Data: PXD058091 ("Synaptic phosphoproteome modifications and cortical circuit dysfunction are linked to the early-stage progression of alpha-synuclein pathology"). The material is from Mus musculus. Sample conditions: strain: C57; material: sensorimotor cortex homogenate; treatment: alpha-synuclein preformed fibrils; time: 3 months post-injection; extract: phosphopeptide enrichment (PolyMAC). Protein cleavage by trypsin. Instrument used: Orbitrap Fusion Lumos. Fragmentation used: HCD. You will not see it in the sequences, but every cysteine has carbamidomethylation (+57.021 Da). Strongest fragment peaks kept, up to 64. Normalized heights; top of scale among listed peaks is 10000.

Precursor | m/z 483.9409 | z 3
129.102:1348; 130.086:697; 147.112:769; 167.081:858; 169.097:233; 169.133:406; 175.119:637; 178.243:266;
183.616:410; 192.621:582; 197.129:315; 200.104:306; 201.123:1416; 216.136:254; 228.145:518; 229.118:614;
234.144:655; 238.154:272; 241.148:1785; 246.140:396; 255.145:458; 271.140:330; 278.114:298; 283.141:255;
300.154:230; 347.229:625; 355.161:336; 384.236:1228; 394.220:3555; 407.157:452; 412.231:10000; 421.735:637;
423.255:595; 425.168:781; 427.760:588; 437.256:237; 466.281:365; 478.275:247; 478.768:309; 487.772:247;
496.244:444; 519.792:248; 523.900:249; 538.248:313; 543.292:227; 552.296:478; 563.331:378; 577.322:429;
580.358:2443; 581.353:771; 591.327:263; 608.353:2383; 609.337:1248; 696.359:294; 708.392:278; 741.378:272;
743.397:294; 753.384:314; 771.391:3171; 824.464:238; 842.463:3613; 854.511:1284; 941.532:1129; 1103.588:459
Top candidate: RAPSPVVS[Dehydrated]PTELSK
Assignment confidence: 85%
Elemental formula: C64H108N18O20 | Explained intensity: 67% | Bonds covered: 10 of 13 | From protein: SH3 and multiple ankyrin repeat domains protein 2 (Shank2, Q80Z38) | Protein positions: 1331-1344 | Neutral mass: 1448.801 Da
Identified fragments: 147.112 = y1, 234.144 = y2, 347.229 = y3, 577.322 = y5, 743.397 = y7, 842.463 = y8, 421.735 = y8^2, 941.532 = y9, 519.792 = y10^2, 228.145 = b2, 412.231 = b4, 255.145 = b5^2, 608.353 = b6, 437.256 = b9^2, 487.772 = b10^2, 1103.588 = b11, 552.296 = b11^2, 129.102 = y1-H2O, 130.086 = y1-NH3, 216.136 = y2-H2O, 824.464 = y8-H2O, 394.220 = b4-H2O, 246.140 = b5-H2O^2, 591.327 = b6-NH3, 478.768 = b10-H2O^2, 543.292 = b11-H2O^2, 384.236 = a4, 580.358 = a6, 167.081 = int S[Dehydrated]P, 169.097 = int AP, 169.133 = int PV-CO, 197.129 = int PV, 201.123 = int LS